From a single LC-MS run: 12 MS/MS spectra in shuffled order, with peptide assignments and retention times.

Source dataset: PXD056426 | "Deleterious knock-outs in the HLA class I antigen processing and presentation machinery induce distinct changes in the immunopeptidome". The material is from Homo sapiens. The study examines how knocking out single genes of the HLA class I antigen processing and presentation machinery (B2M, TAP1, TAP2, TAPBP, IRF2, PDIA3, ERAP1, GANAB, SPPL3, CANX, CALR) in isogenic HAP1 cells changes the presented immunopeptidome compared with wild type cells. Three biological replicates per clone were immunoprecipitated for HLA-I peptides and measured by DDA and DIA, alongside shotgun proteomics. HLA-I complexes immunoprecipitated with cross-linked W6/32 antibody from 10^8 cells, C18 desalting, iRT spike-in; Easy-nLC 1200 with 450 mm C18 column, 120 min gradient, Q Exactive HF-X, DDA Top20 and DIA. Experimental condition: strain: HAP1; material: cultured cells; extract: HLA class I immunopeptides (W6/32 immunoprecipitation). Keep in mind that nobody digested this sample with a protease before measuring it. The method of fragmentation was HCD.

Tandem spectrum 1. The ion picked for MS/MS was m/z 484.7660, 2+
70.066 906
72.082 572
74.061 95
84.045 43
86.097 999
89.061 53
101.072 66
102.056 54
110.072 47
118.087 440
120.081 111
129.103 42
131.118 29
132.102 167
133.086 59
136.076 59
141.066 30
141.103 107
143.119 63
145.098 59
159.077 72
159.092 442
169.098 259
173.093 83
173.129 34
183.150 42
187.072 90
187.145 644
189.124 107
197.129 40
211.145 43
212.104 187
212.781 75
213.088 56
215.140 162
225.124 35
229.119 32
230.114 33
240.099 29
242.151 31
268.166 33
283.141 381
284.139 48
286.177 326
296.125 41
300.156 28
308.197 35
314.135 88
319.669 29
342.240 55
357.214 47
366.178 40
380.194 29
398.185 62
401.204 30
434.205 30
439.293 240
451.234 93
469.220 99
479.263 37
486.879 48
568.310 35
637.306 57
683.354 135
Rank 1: TIWPNAPAV
ID confidence: very strong, 99%
Peaks accounted for: 118.09 is y1+, 189.12 is y2+, 286.18 is y3+, 357.21 is y4+, 568.31 is y6+, 215.14 is b2+, 683.35 is b6+, 268.17 is y3-H2O+, 197.13 is b2-H2O+, 74.06 is a1+, 187.15 is a2+, 141.10 is int(AP-CO), 169.10 is int(AP), 212.10 is int(PN), 283.14 is int(PNA), 284.14 is int(WP), 380.19 is int(PNAP), 398.19 is int(WPN), 451.23 is int(PNAPA), 469.22 is int(WPNA), 70.07 is immonium P, 72.08 is immonium V, 86.10 is immonium L/I, 159.09 is immonium W
Eluted at 93.7 min

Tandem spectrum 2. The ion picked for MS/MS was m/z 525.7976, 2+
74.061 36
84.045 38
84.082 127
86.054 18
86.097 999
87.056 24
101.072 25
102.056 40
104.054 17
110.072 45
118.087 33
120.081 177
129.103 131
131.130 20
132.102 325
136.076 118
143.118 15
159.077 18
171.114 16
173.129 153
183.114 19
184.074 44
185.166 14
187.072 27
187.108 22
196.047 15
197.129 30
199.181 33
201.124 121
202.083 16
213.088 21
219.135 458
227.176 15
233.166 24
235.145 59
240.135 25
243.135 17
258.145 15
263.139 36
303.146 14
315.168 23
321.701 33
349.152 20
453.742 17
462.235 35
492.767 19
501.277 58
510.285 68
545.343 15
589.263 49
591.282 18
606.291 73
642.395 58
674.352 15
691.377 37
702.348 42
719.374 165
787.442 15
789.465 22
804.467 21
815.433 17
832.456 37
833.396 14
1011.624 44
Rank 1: KEFSNLISL
ID confidence: very strong, 99%
Peaks accounted for: 132.10 is y1+, 219.14 is y2+, 258.15 is b2+, 606.29 is b5+, 719.37 is b6+, 832.46 is b7+, 201.12 is y2-H2O+, 240.14 is b2-H2O+, 589.26 is b5-NH3+, 702.35 is b6-NH3+, 815.43 is b7-NH3+, 691.38 is a6+, 804.47 is a7+, 184.07 is int(SN-H2O), 199.18 is int(LI-CO), 202.08 is int(SN), 227.18 is int(LI), 315.17 is int(SNL), 349.15 is int(FSN), 462.24 is int(FSNL), 84.05 is immonium E-H2O, 84.08 is immonium K-NH3, 86.10 is immonium L/I, 87.06 is immonium N, 102.06 is immonium E, 120.08 is immonium F
Eluted at 87.8 min

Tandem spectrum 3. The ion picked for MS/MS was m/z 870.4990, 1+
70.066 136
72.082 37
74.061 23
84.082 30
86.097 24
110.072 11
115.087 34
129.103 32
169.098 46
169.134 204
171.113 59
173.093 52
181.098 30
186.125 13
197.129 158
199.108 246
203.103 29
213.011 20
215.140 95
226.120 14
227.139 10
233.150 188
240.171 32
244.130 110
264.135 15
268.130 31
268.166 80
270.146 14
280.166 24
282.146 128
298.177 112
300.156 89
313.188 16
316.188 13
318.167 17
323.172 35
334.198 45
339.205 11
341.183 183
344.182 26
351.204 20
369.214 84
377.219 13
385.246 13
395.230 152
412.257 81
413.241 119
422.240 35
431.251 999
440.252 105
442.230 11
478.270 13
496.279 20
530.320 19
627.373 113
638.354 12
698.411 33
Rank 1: TAAPVPTTL
ID confidence: very strong, 98%
Peaks accounted for: 233.15 is y2+, 334.20 is y3+, 431.25 is y4+, 530.32 is y5+, 627.37 is y6+, 698.41 is y7+, 173.09 is b2+, 244.13 is b3+, 341.18 is b4+, 440.25 is b5+, 638.35 is b7+, 215.14 is y2-H2O+, 316.19 is y3-H2O+, 413.24 is y4-H2O+, 323.17 is b4-H2O+, 422.24 is b5-H2O+, 74.06 is a1+, 313.19 is a4+, 412.26 is a5+, 169.10 is int(AP), 169.13 is int(PV-CO), 171.11 is int(PT-CO), 181.10 is int(PT-H2O), 197.13 is int(PV), 199.11 is int(PT), 203.10 is int(TT), 268.17 is int(APV), 280.17 is int(VPT-H2O), 282.15 is int(PTT-H2O), 298.18 is int(VPT), 300.16 is int(PTT), 339.21 is int(AAPV), 395.23 is int(PVPT), 496.28 is int(PVPTT), 70.07 is immonium P, 72.08 is immonium V, 86.10 is immonium L/I
Eluted at 76.0 min

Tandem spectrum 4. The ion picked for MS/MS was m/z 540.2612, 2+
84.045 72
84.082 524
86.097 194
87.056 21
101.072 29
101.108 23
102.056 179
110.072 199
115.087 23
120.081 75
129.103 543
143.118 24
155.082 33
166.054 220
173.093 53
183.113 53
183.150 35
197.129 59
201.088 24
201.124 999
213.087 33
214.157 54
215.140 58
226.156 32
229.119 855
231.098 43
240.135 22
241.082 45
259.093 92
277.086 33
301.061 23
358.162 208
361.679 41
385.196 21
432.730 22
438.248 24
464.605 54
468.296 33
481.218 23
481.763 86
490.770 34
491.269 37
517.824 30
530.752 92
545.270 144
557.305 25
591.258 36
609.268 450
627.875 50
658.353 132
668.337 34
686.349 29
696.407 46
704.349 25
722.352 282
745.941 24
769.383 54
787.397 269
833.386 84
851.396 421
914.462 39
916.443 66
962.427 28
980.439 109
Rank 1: VEEIGRTEM[Oxidation]
ID confidence: very strong, 99%
Peaks accounted for: 166.05 is y1+, 609.27 is y5+, 722.35 is y6+, 361.68 is y6++, 851.40 is y7+, 980.44 is y8+, 229.12 is b2+, 358.16 is b3+, 914.46 is b8+, 231.10 is y2-CH4SO+, 277.09 is y2-H2O+, 545.27 is y5-CH4SO+, 591.26 is y5-H2O+, 658.35 is y6-CH4SO+, 704.35 is y6-H2O+, 787.40 is y7-CH4SO+, 833.39 is y7-H2O+, 916.44 is y8-CH4SO+, 962.43 is y8-H2O+, 201.12 is a2+, 241.08 is int(EE-H2O), 259.09 is int(EE), 84.05 is immonium E-H2O, 86.10 is immonium L/I, 102.06 is immonium E
Eluted at 30.2 min

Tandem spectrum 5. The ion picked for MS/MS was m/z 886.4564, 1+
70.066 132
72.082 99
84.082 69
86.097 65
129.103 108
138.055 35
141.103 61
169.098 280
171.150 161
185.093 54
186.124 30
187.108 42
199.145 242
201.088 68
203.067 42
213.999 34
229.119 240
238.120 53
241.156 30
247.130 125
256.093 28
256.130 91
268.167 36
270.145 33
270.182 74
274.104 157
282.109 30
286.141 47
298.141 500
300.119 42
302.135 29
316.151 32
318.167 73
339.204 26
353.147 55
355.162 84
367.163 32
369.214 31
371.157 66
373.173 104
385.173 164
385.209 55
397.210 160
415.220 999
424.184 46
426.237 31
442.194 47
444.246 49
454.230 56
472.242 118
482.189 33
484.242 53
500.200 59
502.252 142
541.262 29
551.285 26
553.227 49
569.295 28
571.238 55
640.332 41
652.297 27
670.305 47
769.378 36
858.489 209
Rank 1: VVADSPAEV
ID confidence: very strong, 99%
Peaks accounted for: 247.13 is y2+, 318.17 is y3+, 415.22 is y4+, 502.25 is y5+, 199.15 is b2+, 270.18 is b3+, 385.21 is b4+, 472.24 is b5+, 569.30 is b6+, 640.33 is b7+, 769.38 is b8+, 229.12 is y2-H2O+, 397.21 is y4-H2O+, 484.24 is y5-H2O+, 670.31 is y7-H2O+, 454.23 is b5-H2O+, 551.29 is b6-H2O+, 171.15 is a2+, 444.25 is a5+, 141.10 is int(PA-CO), 169.10 is int(PA), 185.09 is int(SP), 201.09 is int(AE), 203.07 is int(DS), 238.12 is int(SPA-H2O), 256.09 is int(ADS-H2O), 256.13 is int(SPA), 274.10 is int(ADS), 282.11 is int(DSP-H2O), 286.14 is int(VAD), 298.14 is int(PAE), 300.12 is int(DSP), 371.16 is int(ADSP), 373.17 is int(VADS), 385.17 is int(SPAE), 70.07 is immonium P, 72.08 is immonium V
Eluted at 52.1 min

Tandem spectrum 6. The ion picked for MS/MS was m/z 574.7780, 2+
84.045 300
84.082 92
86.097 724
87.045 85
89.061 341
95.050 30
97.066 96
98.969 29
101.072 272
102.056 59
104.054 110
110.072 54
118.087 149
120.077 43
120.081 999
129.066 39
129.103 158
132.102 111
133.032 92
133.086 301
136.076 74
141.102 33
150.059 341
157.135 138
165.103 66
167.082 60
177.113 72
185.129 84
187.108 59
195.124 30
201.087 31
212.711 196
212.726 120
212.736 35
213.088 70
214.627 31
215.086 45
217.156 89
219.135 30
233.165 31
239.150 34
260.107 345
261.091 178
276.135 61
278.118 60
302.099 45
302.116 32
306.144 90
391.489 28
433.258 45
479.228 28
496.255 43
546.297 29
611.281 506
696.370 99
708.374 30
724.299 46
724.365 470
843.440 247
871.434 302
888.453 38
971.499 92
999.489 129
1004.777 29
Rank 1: [Gln->pyro-Glu]-QEVRDLFQM
ID confidence: very strong, 99%
Peaks accounted for: 150.06 is y1+, 278.12 is y2+, 496.26 is b4+, 611.28 is b5+, 306.14 is b5++, 724.37 is b6+, 871.43 is b7+, 999.49 is b8+, 260.11 is y2-H2O+, 261.09 is y2-NH3+, 479.23 is b4-NH3+, 84.05 is a1+, 213.09 is a2+, 696.37 is a6+, 843.44 is a7+, 971.50 is a8+, 276.14 is int(FQ), 86.10 is immonium L/I, 101.07 is immonium Q, 102.06 is immonium E, 104.05 is immonium M, 120.08 is immonium F
Eluted at 109.0 min

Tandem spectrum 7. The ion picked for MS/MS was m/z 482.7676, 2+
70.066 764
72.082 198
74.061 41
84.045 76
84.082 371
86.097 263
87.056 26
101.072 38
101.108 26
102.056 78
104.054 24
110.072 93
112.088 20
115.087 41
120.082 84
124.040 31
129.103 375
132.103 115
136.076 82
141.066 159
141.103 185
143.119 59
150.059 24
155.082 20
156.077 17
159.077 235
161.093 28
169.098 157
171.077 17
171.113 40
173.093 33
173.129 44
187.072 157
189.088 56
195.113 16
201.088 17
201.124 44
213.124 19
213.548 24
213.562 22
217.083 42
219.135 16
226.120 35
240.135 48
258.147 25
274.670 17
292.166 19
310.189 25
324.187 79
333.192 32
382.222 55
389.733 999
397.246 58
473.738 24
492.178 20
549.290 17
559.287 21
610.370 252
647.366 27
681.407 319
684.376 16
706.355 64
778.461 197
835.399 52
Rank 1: GEPAGRPPAL
ID confidence: very strong, 99%
Peaks accounted for: 132.10 is y1+, 397.25 is y4+, 610.37 is y6+, 681.41 is y7+, 778.46 is y8+, 389.73 is y8++, 187.07 is b2+, 159.08 is a2+, 141.10 is int(PA-CO), 169.10 is int(PA), 195.11 is int(PP), 226.12 is int(PAG), 382.22 is int(PAGR), 70.07 is immonium P, 84.05 is immonium E-H2O, 86.10 is immonium L/I, 102.06 is immonium E, 112.09 is immonium R-NH3
Eluted at 46.7 min

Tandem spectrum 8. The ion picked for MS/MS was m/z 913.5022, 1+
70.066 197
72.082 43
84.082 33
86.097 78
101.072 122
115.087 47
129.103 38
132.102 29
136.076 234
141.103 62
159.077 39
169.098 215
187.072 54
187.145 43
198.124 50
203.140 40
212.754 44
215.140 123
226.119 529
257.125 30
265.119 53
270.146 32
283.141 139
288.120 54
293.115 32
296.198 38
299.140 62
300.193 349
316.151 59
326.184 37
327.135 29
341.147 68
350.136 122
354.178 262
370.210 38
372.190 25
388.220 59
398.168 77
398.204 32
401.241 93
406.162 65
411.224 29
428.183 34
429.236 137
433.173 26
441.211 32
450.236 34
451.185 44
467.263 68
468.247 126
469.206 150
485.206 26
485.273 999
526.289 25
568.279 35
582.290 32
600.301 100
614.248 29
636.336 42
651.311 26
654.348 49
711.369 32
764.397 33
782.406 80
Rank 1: LTVDPQGAL
ID confidence: very strong, 99%
Peaks accounted for: 132.10 is y1+, 203.14 is y2+, 388.22 is y4+, 485.27 is y5+, 600.30 is y6+, 215.14 is b2+, 429.24 is b4+, 526.29 is b5+, 654.35 is b6+, 711.37 is b7+, 782.41 is b8+, 370.21 is y4-H2O+, 468.25 is y5-NH3+, 582.29 is y6-H2O+, 411.22 is b4-H2O+, 636.34 is b6-H2O+, 764.40 is b8-H2O+, 187.15 is a2+, 401.24 is a4+, 257.13 is int(QGA), 283.14 is int(PQG), 316.15 is int(TVD), 341.15 is int(DPQ), 354.18 is int(PQGA), 398.17 is int(DPQG), 70.07 is immonium P, 72.08 is immonium V, 86.10 is immonium L/I, 101.07 is immonium Q
Eluted at 78.4 min

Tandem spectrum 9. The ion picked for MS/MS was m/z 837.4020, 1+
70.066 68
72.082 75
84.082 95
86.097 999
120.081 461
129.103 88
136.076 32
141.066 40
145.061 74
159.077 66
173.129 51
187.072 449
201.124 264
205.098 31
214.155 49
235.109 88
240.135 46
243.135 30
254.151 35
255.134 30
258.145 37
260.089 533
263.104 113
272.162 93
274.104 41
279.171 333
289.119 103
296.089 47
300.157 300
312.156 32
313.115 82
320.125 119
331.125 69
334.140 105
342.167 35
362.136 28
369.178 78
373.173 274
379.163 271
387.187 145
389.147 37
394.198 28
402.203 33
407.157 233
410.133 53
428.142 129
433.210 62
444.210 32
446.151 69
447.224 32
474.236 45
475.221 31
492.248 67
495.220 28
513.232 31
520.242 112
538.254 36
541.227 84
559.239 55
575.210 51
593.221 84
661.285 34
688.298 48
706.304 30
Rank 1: GEISGDFL
ID confidence: very strong, 99%
Peaks accounted for: 279.17 is y2+, 394.20 is y3+, 538.25 is y5+, 187.07 is b2+, 300.16 is b3+, 387.19 is b4+, 444.21 is b5+, 559.24 is b6+, 706.30 is b7+, 433.21 is y4-H2O+, 520.24 is y5-H2O+, 369.18 is b4-H2O+, 541.23 is b6-H2O+, 688.30 is b7-H2O+, 159.08 is a2+, 272.16 is a3+, 145.06 is int(SG), 173.13 is int(IS-CO), 201.12 is int(IS), 235.11 is int(DF-CO), 240.14 is int(ISG-H2O), 243.14 is int(EI), 258.15 is int(ISG), 260.09 is int(SGD), 263.10 is int(DF), 320.13 is int(GDF), 373.17 is int(ISGD), 407.16 is int(SGDF), 86.10 is immonium L/I, 120.08 is immonium F
Eluted at 86.3 min

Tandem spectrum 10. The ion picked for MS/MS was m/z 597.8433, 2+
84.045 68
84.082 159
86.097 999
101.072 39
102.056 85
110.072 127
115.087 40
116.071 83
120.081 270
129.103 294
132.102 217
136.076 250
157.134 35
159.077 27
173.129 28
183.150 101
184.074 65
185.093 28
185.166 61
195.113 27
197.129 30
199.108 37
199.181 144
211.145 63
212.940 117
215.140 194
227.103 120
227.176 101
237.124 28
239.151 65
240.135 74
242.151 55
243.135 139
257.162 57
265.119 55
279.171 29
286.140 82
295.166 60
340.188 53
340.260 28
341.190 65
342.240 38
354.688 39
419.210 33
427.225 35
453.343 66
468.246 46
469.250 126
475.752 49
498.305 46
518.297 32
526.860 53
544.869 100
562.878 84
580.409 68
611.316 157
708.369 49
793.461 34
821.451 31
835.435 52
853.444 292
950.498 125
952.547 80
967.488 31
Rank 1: IEPRELDPIL
ID confidence: strong, 95%
Peaks accounted for: 132.10 is y1+, 342.24 is y3+, 952.55 is y8+, 243.14 is b2+, 340.19 is b3+, 853.44 is b7+, 427.23 is b7++, 950.50 is b8+, 475.75 is b8++, 227.18 is y2-H2O+, 835.44 is b7-H2O+, 215.14 is a2+, 611.32 is int(PRELD), 708.37 is int(PRELDP), 84.05 is immonium E-H2O, 86.10 is immonium L/I, 102.06 is immonium E
Eluted at 88.1 min

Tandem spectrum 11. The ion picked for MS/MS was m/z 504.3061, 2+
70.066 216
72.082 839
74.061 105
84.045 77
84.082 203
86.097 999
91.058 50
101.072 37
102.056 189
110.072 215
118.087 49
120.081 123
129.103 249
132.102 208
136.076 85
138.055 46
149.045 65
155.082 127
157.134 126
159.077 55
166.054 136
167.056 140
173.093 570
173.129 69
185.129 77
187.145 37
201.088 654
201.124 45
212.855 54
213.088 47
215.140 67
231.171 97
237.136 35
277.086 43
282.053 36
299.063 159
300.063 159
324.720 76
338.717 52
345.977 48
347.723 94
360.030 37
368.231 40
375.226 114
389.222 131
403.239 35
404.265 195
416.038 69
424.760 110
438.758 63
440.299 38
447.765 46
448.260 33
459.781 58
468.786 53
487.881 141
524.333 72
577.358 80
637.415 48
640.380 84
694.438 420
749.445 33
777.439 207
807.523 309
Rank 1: AELGIRHVL
ID confidence: very strong, 99%
Peaks accounted for: 132.10 is y1+, 231.17 is y2+, 368.23 is y3+, 524.33 is y4+, 637.42 is y5+, 694.44 is y6+, 347.72 is y6++, 807.52 is y7+, 404.27 is y7++, 468.79 is y8++, 201.09 is b2+, 640.38 is b6+, 777.44 is b7+, 389.22 is b7++, 438.76 is b8++, 459.78 is y8-H2O++, 173.09 is a2+, 749.45 is a7+, 237.14 is int(HV), 440.30 is int(LGIR), 72.08 is immonium V, 84.05 is immonium E-H2O, 86.10 is immonium L/I, 102.06 is immonium E, 110.07 is immonium H
Eluted at 57.0 min

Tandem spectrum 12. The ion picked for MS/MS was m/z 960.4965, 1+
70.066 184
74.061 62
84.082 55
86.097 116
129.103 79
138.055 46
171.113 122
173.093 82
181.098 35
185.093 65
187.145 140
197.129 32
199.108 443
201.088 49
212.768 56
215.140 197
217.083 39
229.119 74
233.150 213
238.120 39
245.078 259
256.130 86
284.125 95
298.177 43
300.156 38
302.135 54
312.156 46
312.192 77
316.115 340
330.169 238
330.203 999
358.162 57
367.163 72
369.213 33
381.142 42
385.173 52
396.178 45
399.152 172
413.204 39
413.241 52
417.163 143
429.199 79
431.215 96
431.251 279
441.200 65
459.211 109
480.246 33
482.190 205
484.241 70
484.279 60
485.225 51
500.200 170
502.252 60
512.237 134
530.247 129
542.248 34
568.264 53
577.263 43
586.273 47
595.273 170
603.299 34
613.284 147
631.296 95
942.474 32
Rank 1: TLDEATPTL
ID confidence: very strong, 99%
Peaks accounted for: 233.15 is y2+, 330.20 is y3+, 431.25 is y4+, 215.14 is b2+, 330.17 is b3+, 459.21 is b4+, 530.25 is b5+, 631.30 is b6+, 312.19 is y3-H2O+, 413.24 is y4-H2O+, 484.28 is y5-H2O+, 441.20 is b4-H2O+, 512.24 is b5-H2O+, 613.28 is b6-H2O+, 74.06 is a1+, 187.15 is a2+, 431.22 is a4+, 502.25 is a5+, 603.30 is a6+, 942.47 is p-H2O+, 171.11 is int(TP-CO), 173.09 is int(AT), 181.10 is int(TP-H2O), 199.11 is int(TP), 201.09 is int(EA), 217.08 is int(DE-CO), 229.12 is int(LD), 245.08 is int(DE), 284.13 is int(EAT-H2O), 300.16 is int(TPT), 302.14 is int(EAT), 316.12 is int(DEA), 358.16 is int(LDE), 417.16 is int(DEAT), 429.20 is int(LDEA), 70.07 is immonium P, 86.10 is immonium L/I
Eluted at 72.5 min